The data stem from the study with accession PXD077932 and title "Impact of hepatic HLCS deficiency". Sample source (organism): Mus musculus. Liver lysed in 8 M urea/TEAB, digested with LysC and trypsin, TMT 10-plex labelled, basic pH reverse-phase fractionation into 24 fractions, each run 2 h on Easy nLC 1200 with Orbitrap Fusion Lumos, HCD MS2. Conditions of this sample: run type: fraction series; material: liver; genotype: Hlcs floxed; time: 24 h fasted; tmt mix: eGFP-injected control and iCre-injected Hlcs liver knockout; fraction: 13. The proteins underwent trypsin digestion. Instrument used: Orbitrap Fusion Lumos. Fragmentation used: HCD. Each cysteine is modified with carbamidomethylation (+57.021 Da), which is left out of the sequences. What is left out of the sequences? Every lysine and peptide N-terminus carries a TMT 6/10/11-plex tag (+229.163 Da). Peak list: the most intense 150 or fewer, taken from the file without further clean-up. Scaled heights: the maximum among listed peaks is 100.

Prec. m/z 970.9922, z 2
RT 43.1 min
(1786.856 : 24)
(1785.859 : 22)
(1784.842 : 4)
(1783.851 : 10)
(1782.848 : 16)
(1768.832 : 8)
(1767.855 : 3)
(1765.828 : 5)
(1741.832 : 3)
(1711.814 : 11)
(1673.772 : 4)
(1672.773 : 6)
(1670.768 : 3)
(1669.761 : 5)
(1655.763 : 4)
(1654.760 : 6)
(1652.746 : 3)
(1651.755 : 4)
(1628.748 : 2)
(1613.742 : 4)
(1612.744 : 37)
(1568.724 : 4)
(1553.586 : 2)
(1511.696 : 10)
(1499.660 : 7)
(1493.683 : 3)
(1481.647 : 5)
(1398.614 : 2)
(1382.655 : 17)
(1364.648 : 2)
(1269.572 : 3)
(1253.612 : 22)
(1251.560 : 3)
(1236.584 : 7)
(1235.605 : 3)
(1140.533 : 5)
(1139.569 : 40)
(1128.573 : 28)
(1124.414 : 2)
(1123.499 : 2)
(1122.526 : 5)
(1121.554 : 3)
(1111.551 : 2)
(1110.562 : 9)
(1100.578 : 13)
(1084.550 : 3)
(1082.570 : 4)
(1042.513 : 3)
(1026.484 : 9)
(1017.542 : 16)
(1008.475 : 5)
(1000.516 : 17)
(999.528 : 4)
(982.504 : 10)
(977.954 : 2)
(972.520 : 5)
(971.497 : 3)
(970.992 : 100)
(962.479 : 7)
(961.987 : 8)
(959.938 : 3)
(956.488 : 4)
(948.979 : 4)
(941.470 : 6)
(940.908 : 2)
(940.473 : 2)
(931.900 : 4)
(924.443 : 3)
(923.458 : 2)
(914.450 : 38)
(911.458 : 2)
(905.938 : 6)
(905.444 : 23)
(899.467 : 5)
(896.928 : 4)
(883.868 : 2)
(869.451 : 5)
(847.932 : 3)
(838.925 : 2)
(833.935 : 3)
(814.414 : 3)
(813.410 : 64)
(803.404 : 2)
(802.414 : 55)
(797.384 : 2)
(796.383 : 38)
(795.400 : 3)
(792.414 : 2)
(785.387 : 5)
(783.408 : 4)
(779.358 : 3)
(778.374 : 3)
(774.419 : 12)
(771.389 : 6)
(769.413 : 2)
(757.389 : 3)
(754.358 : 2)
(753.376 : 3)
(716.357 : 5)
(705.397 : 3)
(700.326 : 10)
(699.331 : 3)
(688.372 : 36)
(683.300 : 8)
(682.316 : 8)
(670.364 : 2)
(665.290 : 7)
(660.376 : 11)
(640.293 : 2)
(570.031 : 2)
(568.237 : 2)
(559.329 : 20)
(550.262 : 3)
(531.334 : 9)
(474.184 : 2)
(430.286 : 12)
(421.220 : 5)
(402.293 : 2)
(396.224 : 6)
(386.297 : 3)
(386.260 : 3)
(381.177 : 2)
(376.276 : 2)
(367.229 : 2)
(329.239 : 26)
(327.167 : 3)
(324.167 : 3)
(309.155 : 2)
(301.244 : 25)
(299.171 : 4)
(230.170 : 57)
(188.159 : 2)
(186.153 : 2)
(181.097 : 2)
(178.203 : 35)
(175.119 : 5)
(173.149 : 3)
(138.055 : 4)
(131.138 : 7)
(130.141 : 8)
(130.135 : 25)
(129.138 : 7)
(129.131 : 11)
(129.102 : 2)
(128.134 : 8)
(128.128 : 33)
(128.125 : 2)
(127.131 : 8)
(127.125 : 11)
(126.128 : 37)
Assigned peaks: 716.36 = y6; 813.41 = y7 +P; 941.47 = y8 +Q; 1042.51 = y9 +T; 1139.57 = y10 +P; 1253.61 = y11 +N; 1382.66 = y12 +E; 1511.70 = y13 +E; 1612.74 = y14 +T; 329.24 = b1 +V; 430.29 = b2 +T; 559.33 = b3 +E; 688.37 = b4 +E; 802.41 = b5 +N; 899.47 = b6 +P; 1000.52 = b7 +T; 1128.57 = b8 +Q; 783.41 = b12²⁺; 847.93 = b13²⁺ +E; 905.44 = b14²⁺ +D; 699.33 = y6-NH3; 795.40 = y7-H2O; 796.38 = y7-NH3; 923.46 = y8-H2O; 924.44 = y8-NH3; 1121.55 = y10-H2O; 1235.61 = y11-H2O; 1236.58 = y11-NH3; 1364.65 = y12-H2O; 1493.68 = y13-H2O; 670.36 = b4-H2O; 785.39 = b5-NH3; 982.50 = b7-H2O; 1110.56 = b8-H2O; 1111.55 = b8-NH3; 838.93 = b13-H2O²⁺; 896.93 = b14-NH3²⁺; 301.24 = a1; 402.29 = a2; 531.33 = a3; 660.38 = a4; 774.42 = a5; 972.52 = a7; 1100.58 = a8; 961.99 = prec-H2O²⁺; 970.99 = prec²⁺; 309.16 = int(PTQ-H2O); 327.17 = int(PTQ); 474.18 = int(TEEN); 682.32 = int(PPSRED); 230.17 = tag ion; 126.13 = reporter; 127.13 = reporter; 127.13 = reporter; 128.13 = reporter; 128.13 = reporter; 128.13 = reporter; 129.13 = reporter; 129.14 = reporter; 130.14 = reporter; 130.14 = reporter; 131.14 = reporter; 797.38 = y7-NH3 13C; 814.41 = y7 13C; 905.94 = b14²⁺ 13C; 971.50 = prec²⁺ 13C; 1613.74 = y14 13C
Candidate sequences:
1. VTEENPTQPPSREDL [high]
Molecular formula: C79[13C]4H134N21[15N]O31
Theoretical neutral mass: 1939.9690 Da
Precursor mass error: +0.4 ppm
Intensity explained: 68%
Backbone bonds with an ion: 12 of 14
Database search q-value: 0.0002
Taxon: Mus musculus
Neutral mass: 1939.970 Da